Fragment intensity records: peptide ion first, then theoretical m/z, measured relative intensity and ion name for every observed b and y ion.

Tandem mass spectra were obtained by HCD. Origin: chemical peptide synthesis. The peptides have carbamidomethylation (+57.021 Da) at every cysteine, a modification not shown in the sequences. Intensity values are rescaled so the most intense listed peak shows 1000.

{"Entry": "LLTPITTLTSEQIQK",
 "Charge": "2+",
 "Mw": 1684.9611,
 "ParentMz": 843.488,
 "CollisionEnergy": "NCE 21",
 "mz": [147.113,227.175,275.171,328.223,388.255,425.276,516.314,538.360,631.354,639.408,645.357,679.880,730.404,732.389,740.455,786.946,833.436,853.539,946.520,954.587,1041.619,1047.568,1148.616,1170.662,1261.700,1298.720,1358.753,1411.804,1459.800,1539.863],
 "h": [28,163,36,190,25,6,24,43,6,32,24,1000,609,74,25,16,148,31,69,21,5,90,151,6,29,14,341,13,67,14],
 "label": ["y1","b2","y2","b3","y3","b4","y4","b5","y11++","b6","y5","y12++","y13++","y6","b7","y14++","y7","b8","y8","b9","b10","y9","y10","b11","y11","b12","y12","b13","y13","b14"]}

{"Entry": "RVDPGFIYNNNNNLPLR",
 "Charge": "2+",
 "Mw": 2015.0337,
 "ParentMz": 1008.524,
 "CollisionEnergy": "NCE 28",
 "mz": [175.119,256.177,371.204,385.256,498.340,612.383,702.836,823.426,954.512,1231.618,1344.702,1491.770,1631.792,1645.844],
 "h": [36,18,1000,30,12,10,11,12,16,12,14,12,32,623],
 "label": ["y1","b2","b3","y3","y4","y5","b12++","y14++","y8","y10","y11","y12","b14","y14"]}

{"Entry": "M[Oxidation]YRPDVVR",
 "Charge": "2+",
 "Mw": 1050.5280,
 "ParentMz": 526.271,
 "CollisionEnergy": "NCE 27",
 "mz": [175.119,311.106,373.256,389.681,452.754,467.207,585.336,679.287,778.355,877.424],
 "h": [702,44,1000,26,30,90,410,792,302,501],
 "label": ["y1","b2","y3","b6++","y7++","b3","y5","b5","b6","b7"]}

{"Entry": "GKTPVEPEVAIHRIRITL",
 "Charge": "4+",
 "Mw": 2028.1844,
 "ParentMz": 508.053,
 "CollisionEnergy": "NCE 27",
 "mz": [132.102,186.124,242.150,287.171,306.671,355.198,364.905,384.224,397.928,419.719,420.231,454.793,469.253,473.293,483.293,546.854,581.681,596.388,612.335,615.363,660.909,709.436,773.957,823.491,838.430],
 "h": [75,57,20,33,47,19,4,96,11,8,7,19,6,852,148,177,27,297,84,27,192,1000,68,10,15],
 "label": ["y1","b2","b5++","b3","b6++","b7++","y9+++","b4","y10+++","b8++","b12+++","y7++","b9++","y12+++","b5","y9++","y15+++","y10++","b6","y16+++","y11++","y12++","y13++","y14++","b8"]}

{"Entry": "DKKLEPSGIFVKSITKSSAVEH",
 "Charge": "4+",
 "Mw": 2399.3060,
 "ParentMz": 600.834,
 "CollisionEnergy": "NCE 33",
 "mz": [156.077,228.116,244.129,253.133,285.119,307.679,315.148,356.205,372.224,384.188,396.219,399.721,428.232,429.242,429.719,448.262,455.225,477.273,478.265,484.774,485.308,486.261,515.959,529.777,534.966,542.257,563.977,591.349,593.825,596.328,607.843,614.351,620.359,629.289,639.342,643.359,671.890,715.406,716.893,719.735,757.384,773.435,798.436,801.946,822.472,845.462,855.457,858.432,886.519,893.989,968.541,971.516,1058.548,1115.609,1186.643,1214.678],
 "h": [1000,4,108,10,153,7,14,25,57,58,16,29,46,29,41,7,64,10,105,54,49,230,15,77,20,89,6,25,159,214,15,101,15,176,8,84,7,15,148,52,40,17,11,37,20,29,67,42,11,58,41,19,39,11,11,7],
 "label": ["y1","y4++","b2","y7+++","y2","b5++","y6++","b6++","b3","y3","y11+++","b7++","b8++","y12+++","y8++","b12+++","y4","b13+++","y13+++","b9++","b4","y9++","y14+++","y10++","y15+++","y5","y16+++","b16+++","y11++","y17+++","b11++","b5","b17+++","y6","y18+++","y12++","b12++","b13++","y13++","y20+++","y7","y14++","b7","y15++","b15++","y16++","b8","y8","b16++","y17++","b9","y9","y10","b10","y11","b11"]}

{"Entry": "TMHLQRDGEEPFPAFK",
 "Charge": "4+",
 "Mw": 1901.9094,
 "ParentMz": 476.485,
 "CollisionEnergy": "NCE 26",
 "mz": [147.113,231.639,233.095,294.181,353.700,365.218,370.154,399.849,462.271,470.227,534.748,586.275,599.269,609.340,611.297,647.796,706.392,721.330],
 "h": [60,188,7,154,35,92,65,33,730,11,171,14,1000,32,9,321,25,30],
 "label": ["y1","y4++","b2","y2","y6++","y3","b3","b10+++","y4","b8++","b9++","b15+++","b10++","y5","b5","b11++","y6","b12++"]}

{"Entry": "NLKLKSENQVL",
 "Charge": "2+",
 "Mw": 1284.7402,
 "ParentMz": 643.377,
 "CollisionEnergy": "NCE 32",
 "mz": [132.102,228.134,231.170,356.229,359.229,407.245,464.267,469.313,473.272,528.296,529.814,577.830,597.408,684.440,689.346,813.483,817.441,927.526,930.525,1055.584,1058.620,1154.653],
 "h": [267,825,352,221,54,46,385,581,289,1000,213,750,152,43,31,143,286,804,490,368,453,46],
 "label": ["y1","b2","y2","b3","y3","b7++","b8++","b4","y4","b9++","y9++","b10++","b5","b6","y6","b7","y7","b8","y8","b9","y9","b10"]}

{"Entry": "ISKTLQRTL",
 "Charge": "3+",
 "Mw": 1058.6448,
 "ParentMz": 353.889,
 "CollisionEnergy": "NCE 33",
 "mz": [132.102,201.123,233.150,315.700,329.218,389.251,430.266,430.272,464.782,473.788,517.309,630.393,731.441,859.536],
 "h": [16,7,19,7,4,77,58,58,42,49,270,367,1000,8],
 "label": ["y1","b2","y2","y5++","b3","y3","b4","y7++","b8++","y8++","y4","y5","y6","y7"]}

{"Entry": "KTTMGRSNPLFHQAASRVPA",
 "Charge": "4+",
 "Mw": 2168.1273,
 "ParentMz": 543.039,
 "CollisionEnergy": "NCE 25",
 "mz": [187.108,230.150,400.225,457.571,468.754,500.258,519.260,523.937,529.309,543.790,600.346,613.653,617.324,628.660,647.336,661.683,671.383,681.018,685.854,749.883,799.442],
 "h": [121,14,68,37,38,198,61,150,50,1000,106,23,52,25,281,16,158,549,149,18,43],
 "label": ["y2","b2","y8++","b12+++","y9++","b13+++","b5","b14+++","y5","b10++","y6","y17+++","b11++","b17+++","y18+++","b18+++","y7","y19+++","b12++","b13++","y8"]}

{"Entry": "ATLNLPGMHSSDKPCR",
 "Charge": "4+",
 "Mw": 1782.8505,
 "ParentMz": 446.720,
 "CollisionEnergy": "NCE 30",
 "mz": [173.092,175.119,216.605,280.652,329.487,335.150,381.682,392.175,424.526,425.198,432.202,462.220,493.727,559.247,560.297,587.758,636.285,675.324,692.827,749.848,762.356,849.388,986.447,1174.509,1271.562],
 "h": [119,22,23,10,19,6,5,5,376,148,139,23,120,45,147,194,1000,23,86,50,42,104,29,8,9],
 "label": ["b2","y1","y3++","y4++","y8+++","y2","y6++","y10+++","y11+++","y7++","y3","y12+++","y8++","y9++","y4","y10++","y11++","y5","y12++","y13++","y6","y7","y8","y10","y11"]}

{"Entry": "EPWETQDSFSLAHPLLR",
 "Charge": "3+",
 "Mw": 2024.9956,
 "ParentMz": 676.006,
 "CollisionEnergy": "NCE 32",
 "mz": [175.119,227.103,249.674,288.203,318.203,353.722,401.287,410.264,413.182,453.780,498.340,527.314,542.225,570.830,628.343,635.399,643.272,692.373,706.436,742.896,807.418,819.520,900.457,906.552,973.390,1053.620,1140.652,1207.490,1255.679,1383.738,1484.786],
 "h": [146,32,12,45,69,36,39,39,42,97,1000,78,12,172,218,505,25,130,455,366,152,184,95,344,10,111,116,8,135,13,11],
 "label": ["y1","b2","y4++","y2","y5++","y6++","y3","y7++","b3","y8++","y4","y9++","b4","y10++","y11++","y5","b5","y12++","y6","y13++","y14++","y7","y15++","y8","b8","y9","y10","b10","y11","y12","y13"]}

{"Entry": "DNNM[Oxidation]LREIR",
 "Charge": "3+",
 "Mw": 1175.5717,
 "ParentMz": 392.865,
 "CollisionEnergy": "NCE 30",
 "mz": [175.119,230.077,287.177,288.203,343.719,417.237,417.246,474.258,531.280,573.347],
 "h": [430,267,650,958,1000,680,680,761,231,146],
 "label": ["y1","b2","y4++","y2","y5++","y6++","y3","y7++","y8++","y4"]}

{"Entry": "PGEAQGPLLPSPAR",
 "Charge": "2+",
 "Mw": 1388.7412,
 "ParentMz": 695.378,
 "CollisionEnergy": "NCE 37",
 "mz": [155.081,175.119,284.124,343.209,355.161,430.241,483.220,527.294,640.378,850.515,907.536,1035.595,1106.632,1292.696],
 "h": [804,1000,695,89,409,88,109,808,168,449,740,260,140,96],
 "label": ["b2","y1","b3","y3","b4","y4","b5","y5","y6","y8","y9","y10","y11","y13"]}